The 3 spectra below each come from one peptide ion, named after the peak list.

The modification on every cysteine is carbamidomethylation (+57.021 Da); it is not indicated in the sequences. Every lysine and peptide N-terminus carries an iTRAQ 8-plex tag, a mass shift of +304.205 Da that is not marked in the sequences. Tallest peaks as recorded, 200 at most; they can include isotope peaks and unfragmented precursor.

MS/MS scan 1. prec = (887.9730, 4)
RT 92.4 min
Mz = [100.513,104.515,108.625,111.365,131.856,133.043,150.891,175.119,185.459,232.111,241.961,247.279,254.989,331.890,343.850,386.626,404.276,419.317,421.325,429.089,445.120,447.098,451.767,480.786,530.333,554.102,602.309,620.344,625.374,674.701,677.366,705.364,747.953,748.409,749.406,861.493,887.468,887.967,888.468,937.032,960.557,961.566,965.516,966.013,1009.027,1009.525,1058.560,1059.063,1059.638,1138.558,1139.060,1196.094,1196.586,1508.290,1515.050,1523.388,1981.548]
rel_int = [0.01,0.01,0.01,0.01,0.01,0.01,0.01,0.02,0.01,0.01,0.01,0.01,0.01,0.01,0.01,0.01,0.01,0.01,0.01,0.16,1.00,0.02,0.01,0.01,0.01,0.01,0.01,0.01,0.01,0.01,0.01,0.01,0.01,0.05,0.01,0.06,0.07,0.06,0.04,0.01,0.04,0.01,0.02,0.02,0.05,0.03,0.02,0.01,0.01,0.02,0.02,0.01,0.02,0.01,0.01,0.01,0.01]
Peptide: VTDGALVVVDCVSGVCVQTETVLRQAIAER
ID confidence: fairly confident, 90%
Matched peaks: 887.967 parent^4+, 861.493 b6, 1009.027 y18^2+, 748.409 b5, 960.557 b7, 1009.525 y18^2+ M+1, 965.516 y17^2+, 175.119 y1, 966.013 y17^2+ M+1, 1058.560 y19^2+, 1138.558 y20^2+, 1196.586 y21^2+ M+1, 1139.060 y20^2+ M+1, 1059.638 b8, 404.276 b1, 1196.094 y21^2+, 1059.063 y19^2+ M+1, 677.366 b4, 749.406 b5 M+1, 620.344 b3, 133.043 imm C(cam), 961.566 b7 M+1

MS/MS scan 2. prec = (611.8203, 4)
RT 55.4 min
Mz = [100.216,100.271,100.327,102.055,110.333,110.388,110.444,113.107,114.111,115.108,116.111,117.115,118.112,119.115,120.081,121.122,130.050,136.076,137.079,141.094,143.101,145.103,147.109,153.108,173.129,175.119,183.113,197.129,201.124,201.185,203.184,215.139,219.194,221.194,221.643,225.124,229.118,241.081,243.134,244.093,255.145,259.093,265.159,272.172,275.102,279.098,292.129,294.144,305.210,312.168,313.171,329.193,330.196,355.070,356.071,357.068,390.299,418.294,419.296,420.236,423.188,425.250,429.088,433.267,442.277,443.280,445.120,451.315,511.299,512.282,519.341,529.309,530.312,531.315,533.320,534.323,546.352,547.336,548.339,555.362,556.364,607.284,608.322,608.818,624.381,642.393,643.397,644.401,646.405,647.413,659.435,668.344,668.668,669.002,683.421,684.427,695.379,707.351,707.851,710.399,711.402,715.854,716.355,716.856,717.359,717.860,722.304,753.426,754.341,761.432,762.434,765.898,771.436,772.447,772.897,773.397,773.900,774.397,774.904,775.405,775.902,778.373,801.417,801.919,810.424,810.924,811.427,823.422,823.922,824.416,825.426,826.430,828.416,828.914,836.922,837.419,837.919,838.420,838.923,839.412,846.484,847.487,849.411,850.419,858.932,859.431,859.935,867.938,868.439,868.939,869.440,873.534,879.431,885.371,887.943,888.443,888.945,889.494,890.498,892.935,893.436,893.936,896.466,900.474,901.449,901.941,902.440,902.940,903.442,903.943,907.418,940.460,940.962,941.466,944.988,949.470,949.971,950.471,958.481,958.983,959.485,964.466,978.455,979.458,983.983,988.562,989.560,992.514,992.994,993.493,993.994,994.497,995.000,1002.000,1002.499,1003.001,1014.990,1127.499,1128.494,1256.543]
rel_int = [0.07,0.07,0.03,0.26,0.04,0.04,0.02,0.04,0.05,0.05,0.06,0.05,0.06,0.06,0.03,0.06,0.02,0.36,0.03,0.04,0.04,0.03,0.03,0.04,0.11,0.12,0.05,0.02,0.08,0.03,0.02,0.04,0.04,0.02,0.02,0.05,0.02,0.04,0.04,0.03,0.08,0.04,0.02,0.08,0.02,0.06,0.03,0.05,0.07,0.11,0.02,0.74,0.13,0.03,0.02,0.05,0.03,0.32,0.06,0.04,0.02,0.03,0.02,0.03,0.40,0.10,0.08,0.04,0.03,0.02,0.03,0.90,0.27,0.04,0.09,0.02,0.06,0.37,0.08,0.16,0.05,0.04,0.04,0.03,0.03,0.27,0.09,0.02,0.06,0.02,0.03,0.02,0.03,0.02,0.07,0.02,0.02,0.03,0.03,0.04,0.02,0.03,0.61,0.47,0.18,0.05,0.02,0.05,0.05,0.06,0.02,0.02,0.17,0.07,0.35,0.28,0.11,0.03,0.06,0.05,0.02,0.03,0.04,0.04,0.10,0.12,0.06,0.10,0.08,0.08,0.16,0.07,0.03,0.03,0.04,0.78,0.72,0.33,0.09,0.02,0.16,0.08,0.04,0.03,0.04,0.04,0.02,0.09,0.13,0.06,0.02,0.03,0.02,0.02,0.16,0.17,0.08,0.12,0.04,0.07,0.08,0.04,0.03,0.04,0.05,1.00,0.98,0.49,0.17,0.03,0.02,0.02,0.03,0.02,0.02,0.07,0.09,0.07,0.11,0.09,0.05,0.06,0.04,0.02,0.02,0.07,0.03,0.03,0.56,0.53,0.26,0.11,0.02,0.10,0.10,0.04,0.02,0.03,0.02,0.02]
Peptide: LEYDAYRTDLEELSLGPR
ID confidence: confident, 99%
Matched peaks: 901.941 b12^2+, 902.440 b12^2+ M+1, 529.309 y5, 837.419 b11^2+, 329.193 y3, 837.919 b11^2+ M+1, 716.355 b9^2+, 992.994 b14-18^2+, 993.493 b14-18^2+ M+1, 902.940 b12^2+ M+2, 716.856 b9^2+ M+1, 442.277 y4, 547.336 b2, 136.076 imm Y, 772.897 b10^2+, 838.420 b11^2+ M+2, 418.294 b1, 773.397 b10^2+ M+1, 642.393 y6, 530.312 y5 M+1, 102.055 imm E, 993.994 b14-18^2+ M+2, 717.359 b9^2+ M+2, 903.442 b12^2+ M+3, 771.436 y7, 825.426 b4, 330.196 y3 M+1, 868.439 y15^2+ M+1, 810.924 y14^2+ M+1, 175.119 y1, 994.497 b14-18^2+ M+3, 312.168 y3-17, 773.900 b10^2+ M+2, 173.129 internal LS-28, 958.481 b13^2+, 443.280 y4 M+1, 1002.499 b14^2+ M+1, 810.424 y14^2+, 1002.000 b14^2+, 867.938 y15^2+, 643.397 y6 M+1, 958.983 b13^2+ M+1, 838.923 b11^2+ M+3, 949.971 b13-17^2+, 548.339 b2 M+1, 272.172 y2, 201.124 internal LS, 255.145 y2-17, 893.436 b12-18^2+ M+1, 305.210 whole tag, 826.430 b4 M+1, 949.470 y16^2+, 892.935 b12-18^2+, 950.471 b13-17^2+ M+1, 772.447 y7 M+1, 868.939 y15^2+ M+2, 121.122 reporter ion, 116.111 reporter ion, 279.098 internal YD, 118.112 reporter ion, 811.427 y14^2+ M+2, 119.115 reporter ion, 419.296 b1 M+1, 117.115 reporter ion, 115.108 reporter ion, 114.111 reporter ion, 717.860 b9^2+ M+3, 753.426 y7-18, 225.124 internal LE-18, 183.113 internal LS-18, 959.485 b13^2+ M+2, 858.932 y15-18^2+, 608.322 b7^2+, 531.315 y5 M+2, 859.431 y15-18^2+ M+1, 710.399 b3, 259.093 internal EE, 113.107 reporter ion, 801.417 y14-18^2+, 1003.001 b14^2+ M+2, 900.474 y8, 801.919 y14-18^2+ M+1, 893.936 b12-18^2+ M+2, 215.139 internal LE-28, 241.081 internal EE-18, 243.134 internal LE, 624.381 y6-18, 707.351 b9-18^2+, 896.466 b5, 519.341 a2, 828.416 b11-18^2+, 425.250 y4-17, 828.914 b11-18^2+ M+1, 707.851 b9-18^2+ M+1, 511.299 y5-18, 137.079 imm Y M+1, 774.397 b10^2+ M+3, 390.299 a1, 940.962 y16-17^2+, 608.818 b7^2+ M+1, 859.935 y15-18^2+ M+2, 940.460 y16-18^2+, 765.898 y13-18^2+, 941.466 y16-17^2+ M+1, 512.282 y5-17, 265.159 y5^2+, 221.643 y4^2+, 644.401 y6 M+2, 869.440 y15^2+ M+3, 229.118 internal DL, 711.402 b3 M+1, 313.171 y3-17 M+1

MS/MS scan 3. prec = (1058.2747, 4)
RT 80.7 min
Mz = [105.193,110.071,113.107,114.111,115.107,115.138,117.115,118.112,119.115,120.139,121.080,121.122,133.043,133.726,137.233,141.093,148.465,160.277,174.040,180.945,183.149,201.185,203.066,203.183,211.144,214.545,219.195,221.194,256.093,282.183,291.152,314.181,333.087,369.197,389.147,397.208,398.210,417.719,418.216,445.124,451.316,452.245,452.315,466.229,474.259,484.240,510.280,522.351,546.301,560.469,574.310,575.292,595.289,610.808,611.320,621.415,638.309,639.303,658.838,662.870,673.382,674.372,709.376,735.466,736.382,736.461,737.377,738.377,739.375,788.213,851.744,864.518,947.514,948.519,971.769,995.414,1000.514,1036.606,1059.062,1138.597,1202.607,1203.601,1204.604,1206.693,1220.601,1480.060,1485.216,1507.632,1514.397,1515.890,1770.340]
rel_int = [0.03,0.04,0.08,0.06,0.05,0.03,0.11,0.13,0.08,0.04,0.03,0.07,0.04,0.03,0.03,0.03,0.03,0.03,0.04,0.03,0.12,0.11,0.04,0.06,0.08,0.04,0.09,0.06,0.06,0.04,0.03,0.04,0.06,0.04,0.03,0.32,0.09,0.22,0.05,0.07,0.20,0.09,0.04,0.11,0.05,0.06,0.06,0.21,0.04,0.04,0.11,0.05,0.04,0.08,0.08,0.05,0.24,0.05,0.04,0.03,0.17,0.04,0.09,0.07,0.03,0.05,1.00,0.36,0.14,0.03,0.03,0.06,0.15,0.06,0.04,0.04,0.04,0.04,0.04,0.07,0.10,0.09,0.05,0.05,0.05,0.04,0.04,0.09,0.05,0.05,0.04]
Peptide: M[Oxidation]GEVPLADSILCDGLTDAFHNYHM[Oxidation]GITAENVAK
ID confidence: fairly confident, 90%
Matched peaks: 737.377 b4, 738.377 b4 M+1, 397.208 internal PLAD, 638.309 b3, 522.351 y2, 451.316 y1, 673.382 b4-64, 947.514 b6, 739.375 b4 M+2, 118.112 reporter ion, 183.149 internal PL-28, 117.115 reporter ion, 574.310 b3-64, 1202.607 b9-18, 709.376 a4, 398.210 internal PLAD M+1, 452.245 b1, 1203.601 b9-18 M+1, 119.115 reporter ion, 113.107 reporter ion, 211.144 internal PL, 735.466 y4, 121.122 reporter ion, 333.087 internal CDG, 948.519 b6 M+1, 484.240 internal PLADS, 510.280 y7-17^2+, 864.518 y5, 114.111 reporter ion, 639.303 b3 M+1, 1220.601 b9, 621.415 y3, 115.107 reporter ion, 1206.693 y9, 1204.604 b9-18 M+2, 736.461 y4 M+1, 133.043 imm C(cam), 452.315 y1 M+1, 1036.606 y7, 110.071 imm H, 282.183 internal PLA, 203.066 internal DS, 389.147 internal LCD

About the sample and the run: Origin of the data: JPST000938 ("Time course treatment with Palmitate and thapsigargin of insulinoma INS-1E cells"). Organism(s): Rattus rattus. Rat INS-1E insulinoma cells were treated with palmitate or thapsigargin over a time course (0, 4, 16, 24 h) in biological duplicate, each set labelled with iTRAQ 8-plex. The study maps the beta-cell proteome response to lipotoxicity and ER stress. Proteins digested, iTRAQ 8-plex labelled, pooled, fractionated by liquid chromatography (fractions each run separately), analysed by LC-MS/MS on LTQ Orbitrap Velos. Digested with trypsin. Data were collected with HCD fragmentation on LTQ Orbitrap Velos.